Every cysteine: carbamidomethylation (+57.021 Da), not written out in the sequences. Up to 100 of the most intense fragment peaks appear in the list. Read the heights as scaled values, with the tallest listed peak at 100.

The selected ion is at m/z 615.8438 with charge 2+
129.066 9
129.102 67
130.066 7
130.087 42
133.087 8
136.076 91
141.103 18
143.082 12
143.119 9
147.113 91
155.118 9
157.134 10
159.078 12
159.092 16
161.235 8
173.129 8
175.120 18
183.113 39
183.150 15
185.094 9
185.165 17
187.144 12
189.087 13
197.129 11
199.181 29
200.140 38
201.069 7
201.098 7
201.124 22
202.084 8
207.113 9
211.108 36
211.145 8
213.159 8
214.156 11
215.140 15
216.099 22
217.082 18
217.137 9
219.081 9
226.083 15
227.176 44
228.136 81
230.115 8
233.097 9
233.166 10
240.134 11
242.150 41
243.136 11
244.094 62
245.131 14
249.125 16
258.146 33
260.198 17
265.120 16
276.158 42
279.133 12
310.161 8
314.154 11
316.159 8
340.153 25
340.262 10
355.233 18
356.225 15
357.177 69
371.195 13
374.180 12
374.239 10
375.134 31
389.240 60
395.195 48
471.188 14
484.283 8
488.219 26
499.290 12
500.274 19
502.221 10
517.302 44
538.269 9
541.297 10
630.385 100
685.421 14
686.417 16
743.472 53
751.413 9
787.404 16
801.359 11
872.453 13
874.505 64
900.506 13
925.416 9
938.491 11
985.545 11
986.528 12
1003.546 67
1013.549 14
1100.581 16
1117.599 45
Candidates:
#1 INEMIIQLEK: confident, 99%
Molecular formula: C54H95N13O17S; Calculated monoisotopic mass: 1229.6690 Da; Error: +3.3 ppm; Explained intensity: 63%; Backbone bonds with an ion: 9 of 9; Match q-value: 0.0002; Precursor neutral mass: 1229.673 Da
Assignments: 630.39 (y5) | 147.11 (y1) | 228.14 (b2) | 357.18 (b3) | 1003.55 (y8) | 129.10 (y1-H2O) | 874.51 (y7) | 244.09 (NE internal) | 389.24 (y3) | 743.47 (y6) | 1117.60 (y9) | 227.18 (II internal) | 517.30 (y4) | 276.16 (y2) | 130.09 (y1-NH3) | 242.15 (IQ internal) | 200.14 (a2) | 211.11 (b2-NH3) | 258.15 (y2-H2O) | 375.13 (NEM internal) | 199.18 (II-CO internal) | 488.22 (b4) | 340.15 (b3-NH3) | 216.10 (NE-CO internal) | 500.27 (y4-NH3) | 355.23 (IIQ internal) | 1100.58 (y9-NH3) | 226.08 (NE-H2O internal) | 215.14 (LE-CO internal) | 471.19 (b4-NH3) | 371.20 (QLE internal) | 499.29 (y4-H2O) | 986.53 (y8-NH3) | 243.14 (LE internal) | 214.16 (IQ-CO internal) | 985.55 (y8-H2O) | 938.49 (b8-NH3) | 484.28 (IQLE internal)

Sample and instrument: Recorded for this sample: organism: Plasmodium falciparum; strain: NF54; extract: streptavidin pull-down of biotinylated proteins; method: nanoLC-MS/MS Orbitrap Exploris 480 DDA positive mode. Enzyme used for proteolysis: trypsin. The fragments were produced by HCD.